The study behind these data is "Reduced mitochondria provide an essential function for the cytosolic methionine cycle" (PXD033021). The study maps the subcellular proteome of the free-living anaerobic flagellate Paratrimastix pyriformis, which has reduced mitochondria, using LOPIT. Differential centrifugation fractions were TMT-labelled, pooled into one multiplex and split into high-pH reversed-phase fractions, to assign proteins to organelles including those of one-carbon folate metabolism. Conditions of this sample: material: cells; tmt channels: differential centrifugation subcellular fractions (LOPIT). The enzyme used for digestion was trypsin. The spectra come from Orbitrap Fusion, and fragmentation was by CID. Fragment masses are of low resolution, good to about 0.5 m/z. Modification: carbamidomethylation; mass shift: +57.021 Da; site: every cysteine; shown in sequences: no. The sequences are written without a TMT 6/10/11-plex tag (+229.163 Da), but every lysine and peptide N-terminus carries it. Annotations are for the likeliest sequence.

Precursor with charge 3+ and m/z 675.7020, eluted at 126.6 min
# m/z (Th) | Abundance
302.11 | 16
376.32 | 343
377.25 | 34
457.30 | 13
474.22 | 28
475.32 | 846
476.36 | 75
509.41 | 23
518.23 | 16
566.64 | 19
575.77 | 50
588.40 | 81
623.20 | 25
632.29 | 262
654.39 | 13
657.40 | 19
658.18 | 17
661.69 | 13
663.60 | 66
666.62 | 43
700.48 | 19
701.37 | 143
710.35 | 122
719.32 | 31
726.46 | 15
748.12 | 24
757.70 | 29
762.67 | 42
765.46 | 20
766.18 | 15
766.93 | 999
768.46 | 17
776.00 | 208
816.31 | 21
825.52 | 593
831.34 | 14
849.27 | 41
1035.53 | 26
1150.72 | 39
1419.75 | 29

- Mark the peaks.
  376.32 = y1 +K, 588.40 = y3 +LV, 762.67 = y5 +SS, 849.27 = b7, 1035.53 = b8 +W, 1150.72 = b9 +D, 575.77 = b9++, 632.29 = b10++ +L, 719.32 = b12++ +SS, 825.52 = b14++ +LV, 509.41 = b8-H2O++, 623.20 = b10-H2O++, 1419.75 = b12-H2O, 710.35 = b12-H2O++, 816.31 = b14-H2O++, 475.32 = y2 or b3, 766.93 = b13-H2O++ or y12-H2O++, 776.00 = y12++ or b13++, 377.25 = y1 M+1

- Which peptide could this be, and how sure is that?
  SASDGTTWDLSSLVK
Posterior probability: 99%

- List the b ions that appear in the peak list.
  b7, b8, b9, b10, b12 and b14.

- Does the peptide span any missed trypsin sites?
  None present.

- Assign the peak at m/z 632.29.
  m/z 632.29 is due to b10++, that is, the first 10 residues (SASDGTTWDL), charge 2+.

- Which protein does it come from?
  Uncharacterized protein (PAPYR_2189, A0ABQ8URW7), residues 22 to 36.